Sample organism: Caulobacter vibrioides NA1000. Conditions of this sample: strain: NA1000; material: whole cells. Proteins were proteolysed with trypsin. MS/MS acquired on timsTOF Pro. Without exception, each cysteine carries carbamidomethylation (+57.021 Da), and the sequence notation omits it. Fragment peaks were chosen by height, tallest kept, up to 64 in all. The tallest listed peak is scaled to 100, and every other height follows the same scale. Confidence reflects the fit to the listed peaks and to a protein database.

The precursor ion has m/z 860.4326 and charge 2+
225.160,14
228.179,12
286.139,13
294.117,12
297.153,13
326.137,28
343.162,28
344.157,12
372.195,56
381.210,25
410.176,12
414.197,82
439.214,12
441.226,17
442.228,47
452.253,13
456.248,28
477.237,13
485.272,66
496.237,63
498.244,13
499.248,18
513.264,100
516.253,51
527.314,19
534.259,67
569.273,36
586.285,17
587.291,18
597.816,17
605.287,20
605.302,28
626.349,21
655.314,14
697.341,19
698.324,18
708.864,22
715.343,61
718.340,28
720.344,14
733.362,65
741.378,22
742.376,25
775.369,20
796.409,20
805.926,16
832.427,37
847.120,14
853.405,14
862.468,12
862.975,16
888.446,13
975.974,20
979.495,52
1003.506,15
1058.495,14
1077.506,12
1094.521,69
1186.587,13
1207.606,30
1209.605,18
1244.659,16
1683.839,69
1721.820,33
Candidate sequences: {"AVDQVLDFVQAGSTGGR": 0.99}
Chemical formula: C73H118N22O26; Precursor mass error: -4.7 ppm; Matched intensity: 60%; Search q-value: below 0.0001
Assignments: 477.24 [y5], 534.26 [y6], 605.30 [y7], 733.36 [y8], 832.43 [y9], 979.50 [y10], 1094.52 [y11], 1207.61 [y12], 286.14 [b3], 414.20 [b4], 513.26 [b5], 626.35 [b6], 741.38 [b7], 888.45 [b8], 372.20 [y4-H2O], 516.25 [y6-H2O], 587.29 [y7-H2O], 715.34 [y8-H2O], 1077.51 [y11-NH3], 708.86 [y14-H2O^2], 496.24 [b5-NH3], 485.27 [a5], 343.16 [internal VDQ], 344.16 [internal QAGS], 442.23 [internal VDQV], 456.25 [internal DQVL]